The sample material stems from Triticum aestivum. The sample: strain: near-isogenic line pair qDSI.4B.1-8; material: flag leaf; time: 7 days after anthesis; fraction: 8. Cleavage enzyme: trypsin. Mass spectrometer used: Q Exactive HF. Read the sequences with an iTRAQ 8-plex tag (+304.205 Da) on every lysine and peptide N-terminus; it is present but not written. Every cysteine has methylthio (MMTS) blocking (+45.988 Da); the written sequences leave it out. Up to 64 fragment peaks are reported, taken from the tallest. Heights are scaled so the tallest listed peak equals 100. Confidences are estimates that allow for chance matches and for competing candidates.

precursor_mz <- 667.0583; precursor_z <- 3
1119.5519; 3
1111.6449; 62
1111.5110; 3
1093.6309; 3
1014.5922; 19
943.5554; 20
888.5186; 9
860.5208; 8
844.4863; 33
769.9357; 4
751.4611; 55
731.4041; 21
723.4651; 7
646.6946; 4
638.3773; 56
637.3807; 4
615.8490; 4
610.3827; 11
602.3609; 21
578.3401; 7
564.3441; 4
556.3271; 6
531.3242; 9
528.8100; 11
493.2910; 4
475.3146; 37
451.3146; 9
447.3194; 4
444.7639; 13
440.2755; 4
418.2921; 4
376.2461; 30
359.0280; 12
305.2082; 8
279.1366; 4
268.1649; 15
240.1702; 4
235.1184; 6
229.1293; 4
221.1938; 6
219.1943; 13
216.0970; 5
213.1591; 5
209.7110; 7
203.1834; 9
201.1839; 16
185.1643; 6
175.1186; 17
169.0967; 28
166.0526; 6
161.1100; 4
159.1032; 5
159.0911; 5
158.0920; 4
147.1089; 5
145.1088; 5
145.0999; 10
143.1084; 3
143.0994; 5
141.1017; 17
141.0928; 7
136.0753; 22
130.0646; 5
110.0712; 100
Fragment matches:
175.12,y1
531.32,y5
602.36,y6
731.40,y7
844.49,y8
943.56,y9
1014.59,y10
1111.64,y11
556.33,y11^2
376.25,b1
475.31,b2
638.38,b3
751.46,b4
888.52,b5
444.76,b5^2
493.29,b6^2
528.81,b7^2
578.34,b8^2
158.09,y1-NH3
229.13,y2-NH3
1093.63,y11-H2O
615.85,y12-H2O^2
447.32,a2
610.38,a3
723.47,a4
141.10,internal PA-CO
169.10,internal PA
185.16,internal VL-CO
213.16,internal VL
235.12,internal HP
268.16,internal PAV
110.07,immonium H
136.08,immonium Y
Ranked matches:
1) AVYLHPAVLEASVVAR [0.99]
Molecular formula: C85[13C]7H151N24[15N]O24 | Mass error: -1.9 ppm | Share of listed intensity explained: 78% | Bonds covered: 12 of 15 | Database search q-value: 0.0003 | Precursor neutral mass: 1998.153 Da | Order not shown by the fragments: S12-A15